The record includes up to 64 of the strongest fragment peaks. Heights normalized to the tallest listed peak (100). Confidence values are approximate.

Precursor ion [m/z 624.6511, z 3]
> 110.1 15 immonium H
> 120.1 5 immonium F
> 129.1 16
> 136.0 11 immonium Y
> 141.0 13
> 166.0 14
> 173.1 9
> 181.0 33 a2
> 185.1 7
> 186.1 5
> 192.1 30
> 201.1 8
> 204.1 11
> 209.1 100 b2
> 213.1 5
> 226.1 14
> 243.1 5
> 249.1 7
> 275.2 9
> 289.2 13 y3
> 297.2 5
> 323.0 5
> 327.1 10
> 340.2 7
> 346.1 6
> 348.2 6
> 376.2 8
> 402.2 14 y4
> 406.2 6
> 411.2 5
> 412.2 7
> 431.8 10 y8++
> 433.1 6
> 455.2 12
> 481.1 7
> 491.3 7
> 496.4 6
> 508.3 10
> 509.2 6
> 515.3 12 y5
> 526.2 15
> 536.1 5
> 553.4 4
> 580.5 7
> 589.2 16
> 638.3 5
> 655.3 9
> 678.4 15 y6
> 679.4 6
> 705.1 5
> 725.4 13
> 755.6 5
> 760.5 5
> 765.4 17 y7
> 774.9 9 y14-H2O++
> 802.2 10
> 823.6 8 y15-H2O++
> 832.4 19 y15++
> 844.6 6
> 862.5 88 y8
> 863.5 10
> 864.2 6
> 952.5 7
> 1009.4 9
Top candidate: AHPDNKAEFPSYLLGGR
How sure: almost certain, 99%
Close rivals: none found
Mods: none; Monoisotopic mass: 1870.9326 Da; Mass error: -0.6 ppm; Bonds covered: 7 of 16; Precursor neutral mass: 1870.931 Da

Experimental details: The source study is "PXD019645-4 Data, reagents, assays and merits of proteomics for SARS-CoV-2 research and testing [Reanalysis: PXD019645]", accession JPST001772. The digest was prepared with trypsin. Note that the instrument was Orbitrap Fusion Lumos. MS2 resolution: low (0.5 m/z tolerance).